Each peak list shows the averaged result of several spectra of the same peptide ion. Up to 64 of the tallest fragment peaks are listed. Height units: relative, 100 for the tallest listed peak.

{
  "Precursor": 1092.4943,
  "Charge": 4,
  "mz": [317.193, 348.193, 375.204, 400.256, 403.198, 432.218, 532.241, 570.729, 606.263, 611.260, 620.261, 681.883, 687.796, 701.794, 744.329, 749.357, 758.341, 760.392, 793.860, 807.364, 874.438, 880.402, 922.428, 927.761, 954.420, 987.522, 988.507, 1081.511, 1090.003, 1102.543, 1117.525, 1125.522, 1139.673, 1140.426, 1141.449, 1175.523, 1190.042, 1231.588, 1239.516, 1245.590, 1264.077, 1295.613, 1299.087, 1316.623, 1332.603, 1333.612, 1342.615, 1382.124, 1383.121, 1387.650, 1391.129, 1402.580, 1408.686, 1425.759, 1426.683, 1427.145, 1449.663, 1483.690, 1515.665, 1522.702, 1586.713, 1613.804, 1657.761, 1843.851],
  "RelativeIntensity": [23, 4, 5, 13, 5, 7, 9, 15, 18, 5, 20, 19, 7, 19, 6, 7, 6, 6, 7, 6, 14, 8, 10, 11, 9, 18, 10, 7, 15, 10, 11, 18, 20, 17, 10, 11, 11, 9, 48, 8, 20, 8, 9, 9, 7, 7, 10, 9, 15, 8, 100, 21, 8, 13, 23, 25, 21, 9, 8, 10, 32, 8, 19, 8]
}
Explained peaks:
* 317.193 = y3 +AAR
* 760.392 = y7
* 874.438 = y8 +N
* 987.522 = y9 +I
* 1102.543 = y10 +D
* 1231.588 = y11 +E
* 1449.663 = y13 +SM
* 1657.761 = y15 +AH
* 1843.851 = y17 +SV
* 922.428 = y17 2+
* 1090.003 = y20 2+ +GFM
* 1125.522 = y21 2+ +A
* 1190.042 = y22 2+ +E
* 1299.087 = y24 2+ +AF
* 1342.615 = y25 2+ +S
* 927.761 = y26 3+ +P
* 1426.683 = y27 2+ +A
* 1140.426 = b9
* 570.729 = b9 2+
* 1239.516 = b10 +V
* 620.261 = b10 2+
* 1402.580 = b11 +Y
* 701.794 = b11 2+
* 1515.665 = b12 +L
* 758.341 = b12 2+
* 1586.713 = b13 +A
* 793.860 = b13 2+
* 1391.129 = b25 2+
* 1333.612 = y25-H2O 2+
* 1175.523 = b10-CH4SO
* 611.260 = b10-H2O 2+
* 1522.702 = b13-CH4SO
* 1382.124 = b25-H2O 2+
* 348.193 = int. YLA
* 403.198 = int. PSAF
* 532.241 = int. PSAFE
Likeliest peptide: FFHM(+15.99)M(+15.99)LDEGVYLAPSAFEAGFMSVAHSMEDINNTIDAAR [secure, 99%]
Formula: C192H284N48O61S4
Calculated mass: 4365.9479 Da
Intensity explained: 66%
Cleavages seen: 20 of 38
Protein: Glutamate-1-semialdehyde 2,1-aminomutase (hemL, P23893)
Species: Escherichia coli
Order not shown by the fragments: F1-G9, A16-F17, G20-M22, S23-V24, S27-M28, N33-D36, A37-R39

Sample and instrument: Sample species: Escherichia coli. The data were collected using HCD fragmentation.